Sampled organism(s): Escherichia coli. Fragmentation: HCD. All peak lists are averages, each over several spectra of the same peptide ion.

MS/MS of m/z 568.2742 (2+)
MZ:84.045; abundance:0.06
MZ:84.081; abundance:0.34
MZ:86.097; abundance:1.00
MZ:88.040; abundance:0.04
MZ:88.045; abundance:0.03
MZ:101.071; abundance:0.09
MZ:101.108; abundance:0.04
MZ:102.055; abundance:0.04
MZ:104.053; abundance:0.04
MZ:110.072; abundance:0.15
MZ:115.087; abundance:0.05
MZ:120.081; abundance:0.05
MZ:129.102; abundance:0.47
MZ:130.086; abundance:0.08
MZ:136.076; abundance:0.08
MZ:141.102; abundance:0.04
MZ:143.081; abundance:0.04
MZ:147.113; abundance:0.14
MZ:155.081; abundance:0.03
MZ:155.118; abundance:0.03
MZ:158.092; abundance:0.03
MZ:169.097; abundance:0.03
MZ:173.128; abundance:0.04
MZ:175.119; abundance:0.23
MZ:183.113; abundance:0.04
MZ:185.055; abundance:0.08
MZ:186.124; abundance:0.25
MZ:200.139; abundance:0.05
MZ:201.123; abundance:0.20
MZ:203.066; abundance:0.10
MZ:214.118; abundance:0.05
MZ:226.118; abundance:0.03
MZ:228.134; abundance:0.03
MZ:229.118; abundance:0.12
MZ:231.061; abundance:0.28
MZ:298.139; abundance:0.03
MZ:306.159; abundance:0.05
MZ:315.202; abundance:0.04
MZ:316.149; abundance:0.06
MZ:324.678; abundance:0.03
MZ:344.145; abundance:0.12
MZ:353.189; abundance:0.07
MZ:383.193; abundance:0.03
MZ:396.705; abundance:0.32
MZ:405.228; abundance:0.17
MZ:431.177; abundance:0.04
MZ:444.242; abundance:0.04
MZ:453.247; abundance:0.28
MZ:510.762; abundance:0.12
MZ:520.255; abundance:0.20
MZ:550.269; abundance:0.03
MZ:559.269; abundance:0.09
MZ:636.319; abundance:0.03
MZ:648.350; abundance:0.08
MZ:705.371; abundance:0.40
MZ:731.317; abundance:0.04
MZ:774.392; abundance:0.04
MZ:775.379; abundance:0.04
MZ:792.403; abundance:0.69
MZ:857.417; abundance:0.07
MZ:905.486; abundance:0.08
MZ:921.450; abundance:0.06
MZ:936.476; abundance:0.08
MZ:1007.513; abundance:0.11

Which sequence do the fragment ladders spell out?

The 2+ precursor at m/z 568.2742 corresponds to a neutral mass of 1134.534 Da.

y series (read from the C-terminus; start 19.018, water plus a proton):
y1 175.119: +156.101 = R
y2 306.159: +131.040 = M
y3 405.228: +99.069 = V
y4 520.255: +115.027 = D
y5 648.350: +128.095 = K
y6 705.371: +57.021 = G
y7 792.403: +87.032 = S
y8 905.486: +113.083 = L/I
From the final y ion to the full peptide (MH+): 230.06 = maybe D + D

The b-ion series, read from the N-terminus, with a start of 1.007 (one proton):
b2 231.061: +230.054 = maybe D + D
b3 344.145: +113.084 = L/I
b4 431.177: +87.032 = S
b 731.317: +300.140 = possibly H + Y, or N + W (order not shown)
How far from the last b ion to MH+ minus water? 386.21 = an unassigned stretch

So far the sequence reads <gap 230.054>LSGKDVMR, with masses in place of the unread parts. L stands for leucine or isoleucine, which have the same mass.

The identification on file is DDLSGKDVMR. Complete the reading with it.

230.054: DD, 230.054 by calculation
Peptide mass: 1134.534 Da (calculated).

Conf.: 99%
Peak annotations:
y1	175.12
y2	306.16
y3	405.23
y4	520.26
y5	648.35
y5++	324.68
y6	705.37
y6++	353.19
y7	792.40
y7++	396.71
y8	905.49
y8++	453.25
y9++	510.76
b2	231.06
b3	344.15
b4	431.18
b7	731.32
y1-NH3	158.09
y7-H2O	774.39
y7-NH3	775.38
y8-H2O++	444.24
a1	88.04
a2	203.07
a3	316.15
precursor-H2O++	559.27
internal-LS-CO	173.13
internal-LS-H2O	183.11
internal-GK	186.12
internal-LS	201.12
internal-DL	229.12
Imm-K-NH3	84.08
Imm-L/I	86.10
Imm-K	101.11
Imm-M	104.05